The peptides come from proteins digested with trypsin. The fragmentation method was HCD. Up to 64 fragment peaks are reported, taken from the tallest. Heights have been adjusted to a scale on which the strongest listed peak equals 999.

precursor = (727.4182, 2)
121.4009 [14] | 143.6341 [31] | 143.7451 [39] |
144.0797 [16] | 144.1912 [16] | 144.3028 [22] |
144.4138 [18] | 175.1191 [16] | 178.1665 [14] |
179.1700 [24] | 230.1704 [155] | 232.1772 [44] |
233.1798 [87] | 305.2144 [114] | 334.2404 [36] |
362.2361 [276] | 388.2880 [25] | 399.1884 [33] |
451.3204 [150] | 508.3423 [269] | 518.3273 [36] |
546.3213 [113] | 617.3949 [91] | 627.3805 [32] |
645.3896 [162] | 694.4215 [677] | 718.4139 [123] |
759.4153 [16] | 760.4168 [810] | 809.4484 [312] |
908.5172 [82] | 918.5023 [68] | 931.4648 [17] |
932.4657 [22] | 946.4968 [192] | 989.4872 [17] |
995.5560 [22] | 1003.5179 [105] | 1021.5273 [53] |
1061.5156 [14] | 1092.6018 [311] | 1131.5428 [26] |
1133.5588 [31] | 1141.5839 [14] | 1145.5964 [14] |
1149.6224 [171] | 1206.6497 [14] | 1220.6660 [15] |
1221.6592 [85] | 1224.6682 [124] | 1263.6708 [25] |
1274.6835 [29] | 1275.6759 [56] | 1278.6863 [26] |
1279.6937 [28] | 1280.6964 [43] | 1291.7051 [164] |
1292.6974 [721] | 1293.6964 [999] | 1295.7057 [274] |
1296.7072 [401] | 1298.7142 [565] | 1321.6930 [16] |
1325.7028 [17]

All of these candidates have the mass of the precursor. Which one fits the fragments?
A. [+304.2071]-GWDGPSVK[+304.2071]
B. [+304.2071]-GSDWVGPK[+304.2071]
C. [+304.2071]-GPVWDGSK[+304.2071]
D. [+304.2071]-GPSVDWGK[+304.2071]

D
Matched b and y ions per candidate: 4 for A, 4 for B, 5 for C and 13 for D.

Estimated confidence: 0.99
Marked peaks:
whole tag	305.2144
a1	334.2404
b1	362.2361
int PSVD	399.1884
y1	451.3204
y2	508.3423
a3	518.3273
b3	546.3213
a4	617.3949
b4-H2O	627.3805
b4	645.3896
y3	694.4215
precursor-H2O 2+	718.4139
b5	760.4168
y4	809.4484
y5	908.5172
a6	918.5023
b6	946.4968
y6	995.5560
b7	1003.5179
y7	1092.6018